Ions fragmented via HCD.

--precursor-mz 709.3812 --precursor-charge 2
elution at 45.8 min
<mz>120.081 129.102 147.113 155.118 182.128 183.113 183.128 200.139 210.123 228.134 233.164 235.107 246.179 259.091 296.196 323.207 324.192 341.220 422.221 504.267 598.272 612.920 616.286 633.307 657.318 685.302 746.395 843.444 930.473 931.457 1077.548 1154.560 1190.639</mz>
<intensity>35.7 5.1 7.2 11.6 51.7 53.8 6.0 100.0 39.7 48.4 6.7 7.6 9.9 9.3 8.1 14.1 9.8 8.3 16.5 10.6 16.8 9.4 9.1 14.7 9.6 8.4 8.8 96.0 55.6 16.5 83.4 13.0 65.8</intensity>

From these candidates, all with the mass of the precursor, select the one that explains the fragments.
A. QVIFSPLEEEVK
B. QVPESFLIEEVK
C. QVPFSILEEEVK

Answer: A (QVIFSPLEEEVK). Count of matched b and y ions: 12 for A, 5 for B and 7 for C.

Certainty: high, 99%
Peak annotations:
- 200.139: a2
- 843.444: y7
- 1077.548: y9
- 1190.639: y10
- 930.473: y8
- 228.134: b2
- 210.123: b2-H2O
- 120.081: Imm-F
- 598.272: internal-PLEEE
- 422.221: y7(2+)
- 633.307: y5
- 323.207: b3-H2O
- 1154.560: b10-H2O
- 504.267: y4
- 246.179: y2
- 324.192: b3-NH3
- 259.091: internal-EE
- 616.286: y5-NH3
- 746.395: y6
- 341.220: b3
- 235.107: internal-FS
- 147.113: y1
- 129.102: y1-H2O